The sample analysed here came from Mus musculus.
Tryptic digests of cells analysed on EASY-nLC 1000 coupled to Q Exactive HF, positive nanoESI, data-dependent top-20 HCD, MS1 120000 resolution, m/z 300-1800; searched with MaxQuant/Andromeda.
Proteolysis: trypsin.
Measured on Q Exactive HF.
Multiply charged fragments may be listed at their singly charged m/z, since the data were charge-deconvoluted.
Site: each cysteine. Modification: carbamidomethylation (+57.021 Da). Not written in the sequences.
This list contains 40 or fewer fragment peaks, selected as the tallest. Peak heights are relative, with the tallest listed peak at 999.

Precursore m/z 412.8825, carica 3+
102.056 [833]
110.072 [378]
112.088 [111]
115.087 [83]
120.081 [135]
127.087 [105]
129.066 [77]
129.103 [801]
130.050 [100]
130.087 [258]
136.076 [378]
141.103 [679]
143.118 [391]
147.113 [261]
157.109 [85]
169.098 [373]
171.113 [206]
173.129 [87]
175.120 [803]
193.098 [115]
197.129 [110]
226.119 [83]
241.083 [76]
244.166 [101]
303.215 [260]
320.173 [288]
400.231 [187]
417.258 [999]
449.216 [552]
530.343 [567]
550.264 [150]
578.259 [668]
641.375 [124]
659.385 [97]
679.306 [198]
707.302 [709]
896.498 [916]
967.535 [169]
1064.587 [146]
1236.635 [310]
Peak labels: 175.120 = y1 +R; 303.215 = y2 +K; 417.258 = y3 +N; 530.343 = y4 +I; 659.385 = y5 +E; 320.173 = b2 +RY; 449.216 = b3 +E; 578.259 = b4 +E; 707.302 = b5 +E; 157.109 = y1-H2O; 400.231 = y3-NH3; 641.375 = y5-H2O; 550.264 = a4; 679.306 = a5; 1236.635 = parent; 102.056 = immonium E; 112.088 = immonium R-NH3; 136.076 = immonium Y
Best hit: RYEEEINKR
Probability correct: 0.99
Mods: none
Molecular formula: C52H85N17O18
Calculated mass: 1235.6258 Da
Matched intensity: 56%
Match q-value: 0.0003
Observed mass: 1235.626 Da
Order not shown by the fragments: R1-Y2